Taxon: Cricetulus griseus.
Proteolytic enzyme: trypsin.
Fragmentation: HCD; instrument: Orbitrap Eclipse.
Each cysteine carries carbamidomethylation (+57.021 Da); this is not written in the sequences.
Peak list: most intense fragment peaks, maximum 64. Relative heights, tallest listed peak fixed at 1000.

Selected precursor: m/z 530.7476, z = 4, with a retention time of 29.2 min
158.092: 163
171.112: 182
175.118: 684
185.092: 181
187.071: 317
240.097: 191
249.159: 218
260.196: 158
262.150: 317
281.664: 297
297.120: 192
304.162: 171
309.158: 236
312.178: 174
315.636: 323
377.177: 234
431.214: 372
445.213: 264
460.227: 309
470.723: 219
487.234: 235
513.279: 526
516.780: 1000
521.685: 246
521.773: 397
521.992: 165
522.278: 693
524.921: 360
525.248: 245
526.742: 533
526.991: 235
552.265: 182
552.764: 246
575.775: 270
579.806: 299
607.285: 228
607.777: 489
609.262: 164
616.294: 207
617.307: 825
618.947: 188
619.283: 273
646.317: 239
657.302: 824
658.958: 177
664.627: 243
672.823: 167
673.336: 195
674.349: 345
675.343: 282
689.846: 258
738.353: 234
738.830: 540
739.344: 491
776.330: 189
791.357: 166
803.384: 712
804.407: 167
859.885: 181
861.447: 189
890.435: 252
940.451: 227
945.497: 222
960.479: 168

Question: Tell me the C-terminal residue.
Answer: R, arginine.

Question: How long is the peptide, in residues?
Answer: The peptide is 16 residues long.

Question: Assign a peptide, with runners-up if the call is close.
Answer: KHHEDEIQYHEQEIER [0.99]

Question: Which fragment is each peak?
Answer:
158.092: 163 [y1-NH3]
171.112: 182 [unassigned]
175.118: 684 [y1]
185.092: 181 [unassigned]
187.071: 317 [unassigned]
240.097: 191 [unassigned]
249.159: 218 [unassigned]
260.196: 158 [unassigned]
262.150: 317 [unassigned]
281.664: 297 [unassigned]
297.120: 192 [unassigned]
304.162: 171 [y2]
309.158: 236 [unassigned]
312.178: 174 [unassigned]
315.636: 323 [b5-NH3(2+)]
377.177: 234 [unassigned]
431.214: 372 [unassigned]
445.213: 264 [b7(2+)]
460.227: 309 [unassigned]
470.723: 219 [y7(2+)]
487.234: 235 [unassigned]
513.279: 526 [unassigned]
516.780: 1000 [unassigned]
521.685: 246 [unassigned]
521.773: 397 [unassigned]
521.992: 165 [unassigned]
522.278: 693 [unassigned]
524.921: 360 [unassigned]
525.248: 245 [unassigned]
526.742: 533 [unassigned]
526.991: 235 [unassigned]
552.265: 182 [y8(2+)]
552.764: 246 [y8(2+) 13C]
575.775: 270 [unassigned]
579.806: 299 [unassigned]
607.285: 228 [y9-H2O(2+)]
607.777: 489 [y9-NH3(2+)]
609.262: 164 [unassigned]
616.294: 207 [y9(2+)]
617.307: 825 [unassigned]
618.947: 188 [y14(3+)]
619.283: 273 [y14(3+) 13C]
646.317: 239 [unassigned]
657.302: 824 [unassigned]
658.958: 177 [unassigned]
664.627: 243 [y15(3+)]
672.823: 167 [y10(2+)]
673.336: 195 [unassigned]
674.349: 345 [y5]
675.343: 282 [unassigned]
689.846: 258 [unassigned]
738.353: 234 [unassigned]
738.830: 540 [unassigned]
739.344: 491 [unassigned]
776.330: 189 [b6]
791.357: 166 [unassigned]
803.384: 712 [y6]
804.407: 167 [unassigned]
859.885: 181 [unassigned]
861.447: 189 [unassigned]
890.435: 252 [unassigned]
940.451: 227 [y7]
945.497: 222 [unassigned]
960.479: 168 [unassigned]

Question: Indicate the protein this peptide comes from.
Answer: ATPase inhibitor, mitochondrial (Atp5if1, G3H1Z3), residues 72 to 87.